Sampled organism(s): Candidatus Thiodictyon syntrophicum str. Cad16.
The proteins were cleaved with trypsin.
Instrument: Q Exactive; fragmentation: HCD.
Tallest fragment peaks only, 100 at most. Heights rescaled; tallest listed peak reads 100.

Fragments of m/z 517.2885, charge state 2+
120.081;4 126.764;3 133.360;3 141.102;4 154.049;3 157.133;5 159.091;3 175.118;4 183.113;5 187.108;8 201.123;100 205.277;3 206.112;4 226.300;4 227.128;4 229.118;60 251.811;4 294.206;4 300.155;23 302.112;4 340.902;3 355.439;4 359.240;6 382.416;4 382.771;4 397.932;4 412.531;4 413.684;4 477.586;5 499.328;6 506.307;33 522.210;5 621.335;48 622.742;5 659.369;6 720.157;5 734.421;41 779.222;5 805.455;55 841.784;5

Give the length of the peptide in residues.
9 residues long.

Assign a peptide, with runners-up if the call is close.
  DLALDFIAR, 99%

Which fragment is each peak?
a2 at 201.123 | b2 at 229.118 | y7 at 805.455 | y5 at 621.335 | y6 at 734.421 | y4 at 506.307 | b3 at 300.155 | y3 at 359.240 | y1 at 175.118 | imm F at 120.081

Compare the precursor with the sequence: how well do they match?
The calculated m/z is 517.2875, so the error is +2.0 ppm.

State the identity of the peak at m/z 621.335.
m/z 621.335, ion y5, the last 5 residues (DFIAR), charge 1+.

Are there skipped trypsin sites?
Missed sites: 0.